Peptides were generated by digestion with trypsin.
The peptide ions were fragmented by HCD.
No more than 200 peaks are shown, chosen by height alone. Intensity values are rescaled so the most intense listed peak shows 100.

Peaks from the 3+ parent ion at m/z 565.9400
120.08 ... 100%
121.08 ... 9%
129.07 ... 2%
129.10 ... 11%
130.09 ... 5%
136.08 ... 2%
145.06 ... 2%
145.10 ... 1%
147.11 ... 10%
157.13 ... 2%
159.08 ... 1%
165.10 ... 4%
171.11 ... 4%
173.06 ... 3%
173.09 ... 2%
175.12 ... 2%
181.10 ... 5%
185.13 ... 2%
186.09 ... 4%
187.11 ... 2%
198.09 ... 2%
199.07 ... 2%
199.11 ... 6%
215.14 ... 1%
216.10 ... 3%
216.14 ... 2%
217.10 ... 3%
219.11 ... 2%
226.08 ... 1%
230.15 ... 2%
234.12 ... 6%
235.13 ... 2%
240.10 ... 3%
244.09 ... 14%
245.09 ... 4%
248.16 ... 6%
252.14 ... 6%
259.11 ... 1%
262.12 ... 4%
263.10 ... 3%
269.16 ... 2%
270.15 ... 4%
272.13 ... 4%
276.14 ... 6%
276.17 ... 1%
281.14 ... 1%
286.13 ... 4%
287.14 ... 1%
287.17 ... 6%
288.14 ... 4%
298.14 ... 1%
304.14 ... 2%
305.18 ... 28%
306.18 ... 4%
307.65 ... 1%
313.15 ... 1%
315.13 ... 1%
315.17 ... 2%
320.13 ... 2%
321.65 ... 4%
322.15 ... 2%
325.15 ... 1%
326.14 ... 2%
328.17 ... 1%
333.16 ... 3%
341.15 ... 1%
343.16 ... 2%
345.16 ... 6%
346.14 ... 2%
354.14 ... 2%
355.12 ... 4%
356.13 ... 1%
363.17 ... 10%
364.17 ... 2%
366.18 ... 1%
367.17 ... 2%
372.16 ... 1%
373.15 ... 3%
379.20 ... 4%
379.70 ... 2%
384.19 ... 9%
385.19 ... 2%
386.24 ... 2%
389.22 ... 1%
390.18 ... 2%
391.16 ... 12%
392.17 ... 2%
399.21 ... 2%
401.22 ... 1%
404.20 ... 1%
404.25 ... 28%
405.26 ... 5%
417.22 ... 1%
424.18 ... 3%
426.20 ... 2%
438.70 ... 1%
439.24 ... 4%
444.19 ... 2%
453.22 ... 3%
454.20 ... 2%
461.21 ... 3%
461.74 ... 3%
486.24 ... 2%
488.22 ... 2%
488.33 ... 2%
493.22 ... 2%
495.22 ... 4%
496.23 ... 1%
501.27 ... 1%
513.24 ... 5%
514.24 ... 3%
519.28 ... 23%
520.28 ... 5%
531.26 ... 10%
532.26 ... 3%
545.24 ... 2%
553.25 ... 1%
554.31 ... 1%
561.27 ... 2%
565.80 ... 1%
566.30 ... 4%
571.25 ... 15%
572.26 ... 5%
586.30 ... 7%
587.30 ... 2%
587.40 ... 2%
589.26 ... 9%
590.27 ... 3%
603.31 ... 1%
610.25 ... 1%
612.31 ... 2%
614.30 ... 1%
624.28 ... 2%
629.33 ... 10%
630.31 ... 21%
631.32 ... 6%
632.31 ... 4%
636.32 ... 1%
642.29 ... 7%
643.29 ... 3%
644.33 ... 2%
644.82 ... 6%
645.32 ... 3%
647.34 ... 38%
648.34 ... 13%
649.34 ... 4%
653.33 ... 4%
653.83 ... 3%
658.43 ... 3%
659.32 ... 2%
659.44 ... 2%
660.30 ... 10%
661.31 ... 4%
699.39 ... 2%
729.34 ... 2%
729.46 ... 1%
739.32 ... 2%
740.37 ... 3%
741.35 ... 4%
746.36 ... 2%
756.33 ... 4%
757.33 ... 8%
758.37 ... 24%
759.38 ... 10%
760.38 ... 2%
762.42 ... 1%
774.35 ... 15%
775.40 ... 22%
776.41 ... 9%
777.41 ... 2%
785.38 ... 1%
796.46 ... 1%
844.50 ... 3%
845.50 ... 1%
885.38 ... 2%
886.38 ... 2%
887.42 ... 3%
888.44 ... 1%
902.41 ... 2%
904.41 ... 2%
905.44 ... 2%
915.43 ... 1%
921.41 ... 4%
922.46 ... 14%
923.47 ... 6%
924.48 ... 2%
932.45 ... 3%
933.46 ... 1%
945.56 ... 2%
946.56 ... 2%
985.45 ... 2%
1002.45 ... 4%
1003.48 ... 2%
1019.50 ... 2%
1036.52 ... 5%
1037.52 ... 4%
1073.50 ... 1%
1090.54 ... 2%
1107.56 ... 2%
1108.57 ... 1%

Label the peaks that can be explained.
147.11 = y1 +K; 248.16 = y2 +T; 305.18 = y3 +G; 404.25 = y4 +V; 519.28 = y5 +D; 647.34 = y6 +Q; 775.40 = y7 +Q; 922.46 = y8 +F; 461.74 = y8 2+; 1036.52 = y9 +N; 653.33 = y12 2+ +PTA; 263.10 = b2 +FN(deam); 320.13 = b3 +G; 391.16 = b4 +A; 488.22 = b5 +P; 589.26 = b6 +T; 660.30 = b7 +A; 774.35 = b8 +N; 921.41 = b9 +F; 129.10 = y1-H2O; 130.09 = y1-NH3; 230.15 = y2-H2O; 287.17 = y3-H2O; 386.24 = y4-H2O; 501.27 = y5-H2O; 629.33 = y6-H2O; 630.31 = y6-NH3; 315.17 = y6-H2O 2+; 758.37 = y7-NH3; 379.20 = y7-H2O 2+; 905.44 = y8-NH3; 453.22 = y8-NH3 2+; 644.33 = y12-H2O 2+; 644.82 = y12-NH3 2+; 245.09 = b2-H2O; 373.15 = b4-H2O; 571.25 = b6-H2O; 642.29 = b7-H2O; 756.33 = b8-H2O; 363.17 = a4; 561.27 = a6; 632.31 = a7; 129.07 = internal-GA; 145.06 = internal-N(deam)G-CO; 145.10 = internal-TA-CO; 159.08 = internal-GT; 171.11 = internal-PT-CO; 173.06 = internal-N(deam)G; 173.09 = internal-TA; 181.10 = internal-PT-H2O; 186.09 = internal-AN; 199.11 = internal-PT; 216.10 = internal-QD-CO; 234.12 = internal-NF-CO; 244.09 = internal-QD; 252.14 = internal-APT-H2O; 262.12 = internal-NF; 270.15 = internal-APT; 276.14 = internal-FQ; 333.16 = internal-ANF; 341.15 = internal-N(deam)GAP; 343.16 = internal-QDV; 384.19 = internal-PTAN; 390.18 = internal-NFQ; 531.26 = internal-PTANF; 659.32 = internal-PTANFQ; 120.08 = imm. F; 121.08 = imm. F 13C; 235.13 = internal-NF-CO 13C; 306.18 = y3 13C; 364.17 = a4 13C; 392.17 = b4 13C; 405.26 = y4 13C; 520.28 = y5 13C; 532.26 = internal-PTANF 13C; 572.26 = b6-H2O 13C; 590.27 = b6 13C; 631.32 = y6-NH3 13C; 643.29 = b7-H2O 13C; 645.32 = y12-NH3 2+ 13C; 648.34 = y6 13C; 649.34 = y6 13C2; 653.83 = y12 2+ 13C; 661.31 = b7 13C; 759.38 = y7-NH3 13C; 760.38 = y7-NH3 13C2; 776.41 = y7 13C; 777.41 = y7 13C2; 923.47 = y8 13C; 924.48 = y8 13C2; 1037.52 = y9 13C

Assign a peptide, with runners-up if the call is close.
FN(deam)GAPTANFQQDVGTK, near certain

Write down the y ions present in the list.
y1, y2, y3, y4, y5, y6, y7, y8, y9 and y12.

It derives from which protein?
Beta-galactoside alpha-2,6-sialyltransferase 1 (ST6GAL1, P15907), residues 211 to 226.

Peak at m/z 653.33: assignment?
The ion y12 2+ gives the peak at m/z 653.33; it corresponds to the last 12 residues (PTANFQQDVGTK), charge 2+.